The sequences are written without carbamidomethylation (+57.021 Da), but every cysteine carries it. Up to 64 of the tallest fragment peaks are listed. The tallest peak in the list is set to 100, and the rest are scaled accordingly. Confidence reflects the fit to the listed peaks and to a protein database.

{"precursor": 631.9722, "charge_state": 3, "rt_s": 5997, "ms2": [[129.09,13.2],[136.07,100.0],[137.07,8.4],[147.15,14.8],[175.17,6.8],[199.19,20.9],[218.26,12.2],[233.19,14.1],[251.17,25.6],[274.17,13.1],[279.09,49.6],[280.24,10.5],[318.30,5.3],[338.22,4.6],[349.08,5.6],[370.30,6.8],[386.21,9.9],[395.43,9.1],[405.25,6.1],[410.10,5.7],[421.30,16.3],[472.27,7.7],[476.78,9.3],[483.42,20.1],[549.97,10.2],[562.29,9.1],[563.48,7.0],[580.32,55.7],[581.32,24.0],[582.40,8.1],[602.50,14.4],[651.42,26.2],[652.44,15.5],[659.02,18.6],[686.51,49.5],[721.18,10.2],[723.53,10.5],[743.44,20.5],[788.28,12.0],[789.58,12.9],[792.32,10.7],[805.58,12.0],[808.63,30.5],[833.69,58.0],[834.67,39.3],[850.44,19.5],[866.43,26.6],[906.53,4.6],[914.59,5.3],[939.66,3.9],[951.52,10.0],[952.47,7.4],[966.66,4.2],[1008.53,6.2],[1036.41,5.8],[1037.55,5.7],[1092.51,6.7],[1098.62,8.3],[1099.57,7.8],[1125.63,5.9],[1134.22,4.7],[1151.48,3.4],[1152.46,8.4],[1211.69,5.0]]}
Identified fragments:
ion	m/z
y1-H2O	129.09
Y immonium	136.07
y1	147.15
y2	218.26
a2	251.17
b2	279.09
y4	386.21
b3	410.10
b7^2	472.27
y5	483.42
y10^2	549.97
y6-H2O	562.29
y6	580.32
y6 13C	581.32
y7	651.42
y12^2	686.51
y14^2	808.63
y9	951.52
y9 13C	952.47
y10	1098.62
y11	1211.69
Top hit: YDMLCLFYHAPPPAAK (prob. 99%)
PTMs: only the fixed ones
Matched intensity: 49%
Cleavages seen: 12 of 15
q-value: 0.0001
Observed mass: 1892.895 Da
Residues the ladder does not order: Y1-D2, Y8-H9, P13-A14

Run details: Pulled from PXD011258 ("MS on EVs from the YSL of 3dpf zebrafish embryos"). Sample: Danio rerio. Sample conditions: material: extracellular vesicles. Proteins were proteolysed with trypsin. Data were collected with HCD fragmentation on LTQ Orbitrap. MS2 resolution: low (0.5 m/z tolerance).